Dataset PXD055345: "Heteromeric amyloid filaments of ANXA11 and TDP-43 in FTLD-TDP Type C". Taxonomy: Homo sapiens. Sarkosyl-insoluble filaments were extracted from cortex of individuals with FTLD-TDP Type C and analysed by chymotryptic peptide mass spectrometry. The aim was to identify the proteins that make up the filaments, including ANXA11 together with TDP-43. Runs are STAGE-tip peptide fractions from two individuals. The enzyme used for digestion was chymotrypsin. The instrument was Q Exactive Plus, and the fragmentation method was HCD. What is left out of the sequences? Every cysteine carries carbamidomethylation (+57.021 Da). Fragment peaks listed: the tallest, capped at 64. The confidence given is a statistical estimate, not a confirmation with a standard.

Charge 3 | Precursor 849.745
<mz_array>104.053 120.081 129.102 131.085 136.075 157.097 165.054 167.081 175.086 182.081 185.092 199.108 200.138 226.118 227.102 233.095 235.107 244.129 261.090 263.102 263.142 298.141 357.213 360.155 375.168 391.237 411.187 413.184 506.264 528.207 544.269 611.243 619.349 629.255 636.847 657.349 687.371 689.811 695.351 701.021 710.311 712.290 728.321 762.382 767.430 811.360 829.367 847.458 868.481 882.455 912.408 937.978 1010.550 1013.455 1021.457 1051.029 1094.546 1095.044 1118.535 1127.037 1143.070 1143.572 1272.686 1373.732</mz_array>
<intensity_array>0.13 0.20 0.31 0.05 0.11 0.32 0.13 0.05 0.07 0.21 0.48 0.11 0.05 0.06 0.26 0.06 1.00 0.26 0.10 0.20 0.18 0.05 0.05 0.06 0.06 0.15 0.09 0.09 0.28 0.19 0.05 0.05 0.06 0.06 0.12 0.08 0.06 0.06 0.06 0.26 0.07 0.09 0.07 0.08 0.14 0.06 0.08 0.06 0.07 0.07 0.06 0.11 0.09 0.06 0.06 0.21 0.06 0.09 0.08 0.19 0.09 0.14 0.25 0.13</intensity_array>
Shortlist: {"METSAKTASNVEEAFINTAKEIY": "tentative, 60%"}
Precursor neutral mass: 2546.213 Da
Fragment matches:
104.053  Imm-M
120.081  Imm-F
136.075  Imm-Y
182.081  y1
233.095  a2
261.090  b2
689.811  b13++
1021.457  b10
1127.037  b21++